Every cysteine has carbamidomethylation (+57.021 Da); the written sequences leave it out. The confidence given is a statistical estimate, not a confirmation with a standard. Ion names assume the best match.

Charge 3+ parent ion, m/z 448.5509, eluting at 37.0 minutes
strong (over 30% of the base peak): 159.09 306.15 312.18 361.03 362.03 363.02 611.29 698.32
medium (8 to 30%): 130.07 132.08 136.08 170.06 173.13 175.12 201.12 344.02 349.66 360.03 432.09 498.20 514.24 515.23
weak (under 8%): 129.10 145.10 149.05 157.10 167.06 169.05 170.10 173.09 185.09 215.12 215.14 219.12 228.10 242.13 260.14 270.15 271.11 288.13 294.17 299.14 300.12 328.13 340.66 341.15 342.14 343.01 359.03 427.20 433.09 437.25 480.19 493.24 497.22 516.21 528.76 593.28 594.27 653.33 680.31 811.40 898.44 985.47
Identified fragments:
175.12 y1 +R
312.18 y2 +H
427.20 y3 +D
514.24 y4 +S
611.29 y5 +P
306.15 y5²⁺
698.32 y6 +S
349.66 y6²⁺
811.40 y7 +L
898.44 y8 +S
985.47 y9 +S
493.24 y9²⁺
528.76 y10²⁺ +A
294.17 y2-H2O
593.28 y5-H2O
680.31 y6-H2O
340.66 y6-H2O²⁺
260.14 a2
145.10 int TA-CO
157.10 int SP-CO
173.09 int TA
173.13 int SL-CO
185.09 int SP
201.12 int SL
159.09 imm. W
Plausible peptides:
- WTASSLSPSDHR	firm, 99%
Theoretical neutral mass: 1342.6266 Da; Precursor mass error: +3.2 ppm; Explained intensity: 54%; Protein: Glycerophosphodiester phosphodiesterase domain-containing protein 5 (GDPD5, Q8WTR4); Location: 321-332; Precursor neutral mass: 1342.631 Da

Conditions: Sample organism: Homo sapiens. Spectra were acquired by HCD fragmentation.